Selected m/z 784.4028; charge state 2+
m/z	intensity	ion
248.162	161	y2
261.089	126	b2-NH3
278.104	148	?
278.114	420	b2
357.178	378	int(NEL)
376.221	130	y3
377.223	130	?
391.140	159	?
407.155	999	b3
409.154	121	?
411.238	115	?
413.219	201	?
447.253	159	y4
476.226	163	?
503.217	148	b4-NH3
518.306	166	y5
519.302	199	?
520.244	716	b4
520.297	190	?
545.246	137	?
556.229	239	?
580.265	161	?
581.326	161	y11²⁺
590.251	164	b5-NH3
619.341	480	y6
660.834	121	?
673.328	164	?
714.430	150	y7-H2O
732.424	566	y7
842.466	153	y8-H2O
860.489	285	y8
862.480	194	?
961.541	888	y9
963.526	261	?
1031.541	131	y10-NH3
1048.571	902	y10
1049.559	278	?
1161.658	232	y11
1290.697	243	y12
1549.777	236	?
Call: YNELSTQLTAAQTK
Confidence in the match: 0.99
Molecular formula: C67H110N18O25; Monoisotopic mass: 1566.7890 Da; Explained intensity: 71%; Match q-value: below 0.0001; Taxon: Brucella abortus; Measured neutral mass: 1566.791 Da; Order taken from the database: Y1-N2, T13-K14

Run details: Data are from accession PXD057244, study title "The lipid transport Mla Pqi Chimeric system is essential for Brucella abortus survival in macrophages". Organism of origin: Brucella abortus. Cells lysed with DDM buffer and sonicated; avidin blocking; MpcA-StrepTag affinity purification on MagStrep XT beads; FASP tryptic digestion; LC-MS/MS on a timsTOF Pro. Experimental condition: material: cell lysate; extract: Strep-tag affinity pull-down of MpcA (MagStrep XT beads). The digest was prepared with trypsin. These spectra were measured on timsTOF Pro.